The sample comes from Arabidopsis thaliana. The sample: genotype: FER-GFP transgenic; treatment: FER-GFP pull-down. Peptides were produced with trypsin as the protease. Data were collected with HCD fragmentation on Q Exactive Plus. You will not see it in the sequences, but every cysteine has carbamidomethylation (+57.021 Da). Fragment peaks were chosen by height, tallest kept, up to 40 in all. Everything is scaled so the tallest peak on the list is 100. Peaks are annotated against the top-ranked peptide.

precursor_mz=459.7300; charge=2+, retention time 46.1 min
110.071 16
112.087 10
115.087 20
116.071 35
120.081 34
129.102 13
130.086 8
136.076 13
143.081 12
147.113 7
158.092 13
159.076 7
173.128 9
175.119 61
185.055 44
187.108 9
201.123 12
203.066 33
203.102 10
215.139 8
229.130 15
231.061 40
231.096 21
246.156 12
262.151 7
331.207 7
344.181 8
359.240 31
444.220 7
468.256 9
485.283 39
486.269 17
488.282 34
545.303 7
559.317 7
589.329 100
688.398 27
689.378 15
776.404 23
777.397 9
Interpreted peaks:
589.329,y5
175.119,y1
231.061,b2
488.282,y4
203.066,a2
359.240,y3
688.398,y6
231.096,int(TE)
229.130,y2-NH3
158.092,y1-NH3
246.156,y2
201.123,int(VT)
112.087,immonium R-NH3
203.102,int(TE-CO)
173.128,int(VT-CO)
344.181,int(TEI)
Candidate peptides: {"DDVTEIAR": 0.99}
Matched intensity: 54%
Cleavages seen: 6 of 7
Observed mass: 917.445 Da
Order not fixed by the main ion series: none